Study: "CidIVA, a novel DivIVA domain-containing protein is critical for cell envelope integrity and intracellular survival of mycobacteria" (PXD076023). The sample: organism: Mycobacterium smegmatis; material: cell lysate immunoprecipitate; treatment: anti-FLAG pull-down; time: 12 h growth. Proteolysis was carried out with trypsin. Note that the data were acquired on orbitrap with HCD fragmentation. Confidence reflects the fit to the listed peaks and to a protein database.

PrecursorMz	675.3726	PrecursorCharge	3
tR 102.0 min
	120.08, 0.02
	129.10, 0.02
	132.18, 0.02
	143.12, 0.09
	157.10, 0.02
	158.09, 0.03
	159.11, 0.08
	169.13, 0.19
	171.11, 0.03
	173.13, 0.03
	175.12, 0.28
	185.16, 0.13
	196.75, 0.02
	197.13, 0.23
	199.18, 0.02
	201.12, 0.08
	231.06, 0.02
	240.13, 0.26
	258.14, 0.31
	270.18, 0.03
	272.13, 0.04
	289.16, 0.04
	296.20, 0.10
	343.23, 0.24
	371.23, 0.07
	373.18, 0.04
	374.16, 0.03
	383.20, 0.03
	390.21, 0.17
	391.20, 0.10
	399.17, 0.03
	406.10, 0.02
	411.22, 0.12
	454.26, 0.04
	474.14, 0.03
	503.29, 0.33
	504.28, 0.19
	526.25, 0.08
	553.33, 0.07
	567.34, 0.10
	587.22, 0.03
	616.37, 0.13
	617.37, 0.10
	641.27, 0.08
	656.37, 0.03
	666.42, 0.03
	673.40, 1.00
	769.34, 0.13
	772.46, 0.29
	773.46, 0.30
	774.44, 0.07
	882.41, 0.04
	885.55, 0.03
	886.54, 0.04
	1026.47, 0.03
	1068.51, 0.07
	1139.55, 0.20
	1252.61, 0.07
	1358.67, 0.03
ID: ISGLPVVDDDGALVGIITNR
Est. probability: 0.99
Modified residues: none; Mass error: +0.5 ppm; Order taken from the database: I1-S2, P5-V6, D8-G11
Peak annotations:
* 129.10 = internal VG-CO
* 143.12 = internal GL-CO
* 157.10 = internal VG
* 158.09 = y(1)-NH3
* 169.13 = internal PV-CO
* 171.11 = internal GL
* 173.13 = a(2)
* 175.12 = y(1)
* 197.13 = internal PV
* 201.12 = b(2)
* 231.06 = internal DD
* 240.13 = b(3)-H2O
* 258.14 = b(3)
* 270.18 = internal LVG
* 272.13 = y(2)-NH3
* 289.16 = y(2)
* 296.20 = internal PVV
* 343.23 = a(4)
* 371.23 = b(4)
* 373.18 = y(3)-NH3
* 390.21 = y(3)
* 411.22 = internal PVVD
* 503.29 = y(4)
* 526.25 = internal PVVDD
* 567.34 = b(6)
* 616.37 = y(5)
* 641.27 = internal PVVDDD
* 656.37 = y(6)-NH3
* 666.42 = b(7)
* 673.40 = y(6)
* 772.46 = y(7)
* 885.55 = y(8)
* 1068.51 = b(11)
* 1139.55 = b(12)